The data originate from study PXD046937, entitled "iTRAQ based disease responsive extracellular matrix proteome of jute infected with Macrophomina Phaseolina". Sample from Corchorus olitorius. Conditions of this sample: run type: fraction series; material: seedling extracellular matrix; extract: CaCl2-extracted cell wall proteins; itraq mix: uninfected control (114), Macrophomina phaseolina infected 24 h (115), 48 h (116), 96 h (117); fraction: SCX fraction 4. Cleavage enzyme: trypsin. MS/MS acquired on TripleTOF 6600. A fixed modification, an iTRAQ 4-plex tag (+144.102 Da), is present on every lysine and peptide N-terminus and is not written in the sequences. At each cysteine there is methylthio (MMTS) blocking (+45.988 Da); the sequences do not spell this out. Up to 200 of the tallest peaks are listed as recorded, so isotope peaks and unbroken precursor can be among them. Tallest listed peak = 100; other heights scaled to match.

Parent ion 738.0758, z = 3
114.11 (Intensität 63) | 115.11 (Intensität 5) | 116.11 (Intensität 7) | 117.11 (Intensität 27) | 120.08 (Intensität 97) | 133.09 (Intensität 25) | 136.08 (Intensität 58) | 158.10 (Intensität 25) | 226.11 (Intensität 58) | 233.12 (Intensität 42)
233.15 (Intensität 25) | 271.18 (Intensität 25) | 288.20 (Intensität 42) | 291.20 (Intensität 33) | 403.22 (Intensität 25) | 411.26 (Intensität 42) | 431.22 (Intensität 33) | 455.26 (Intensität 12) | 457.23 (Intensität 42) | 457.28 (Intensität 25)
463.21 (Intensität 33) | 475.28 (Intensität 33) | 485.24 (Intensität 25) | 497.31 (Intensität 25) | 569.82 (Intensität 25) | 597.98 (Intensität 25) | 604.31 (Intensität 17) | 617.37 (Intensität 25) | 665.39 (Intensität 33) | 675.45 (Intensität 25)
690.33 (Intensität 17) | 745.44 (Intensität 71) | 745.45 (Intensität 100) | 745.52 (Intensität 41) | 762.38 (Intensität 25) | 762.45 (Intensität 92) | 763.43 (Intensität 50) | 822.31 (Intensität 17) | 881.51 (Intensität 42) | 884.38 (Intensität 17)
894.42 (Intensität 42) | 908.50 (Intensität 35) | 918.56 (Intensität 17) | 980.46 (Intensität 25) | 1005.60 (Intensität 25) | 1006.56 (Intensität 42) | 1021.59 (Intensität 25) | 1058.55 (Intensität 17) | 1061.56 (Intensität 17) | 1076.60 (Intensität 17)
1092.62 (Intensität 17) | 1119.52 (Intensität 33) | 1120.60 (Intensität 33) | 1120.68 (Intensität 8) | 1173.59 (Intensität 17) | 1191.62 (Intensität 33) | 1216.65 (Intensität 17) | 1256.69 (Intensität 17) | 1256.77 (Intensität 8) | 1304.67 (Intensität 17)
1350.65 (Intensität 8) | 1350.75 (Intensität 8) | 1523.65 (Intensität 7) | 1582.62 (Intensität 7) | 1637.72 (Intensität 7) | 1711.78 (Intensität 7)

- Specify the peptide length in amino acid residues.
  Peptide length = 17 residues.

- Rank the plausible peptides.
  KAEQYLADSGVPYTIIR
Assignment confidence: 99%

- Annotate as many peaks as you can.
  288.20 y2 | 665.39 y5 | 762.45 y6 | 918.56 y8 | 1120.60 y10 | 1191.62 y11 | 745.45 b4 | 908.50 b5 | 1021.59 b6 | 1092.62 b7 | 271.18 y2-NH3 | 136.08 imm Y | 114.11 reporter ion | 115.11 reporter ion | 116.11 reporter ion | 117.11 reporter ion

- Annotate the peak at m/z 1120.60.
  Ion: y10. m/z: 1120.60. Corresponds to the last 10 residues (DSGVPYTIIR), charge 1+.

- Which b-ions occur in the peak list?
  b4, b5, b6 and b7.

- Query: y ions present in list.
  y2, y5, y6, y8, y10 and y11.

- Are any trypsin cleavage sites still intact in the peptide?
  Missed after K1; count 1.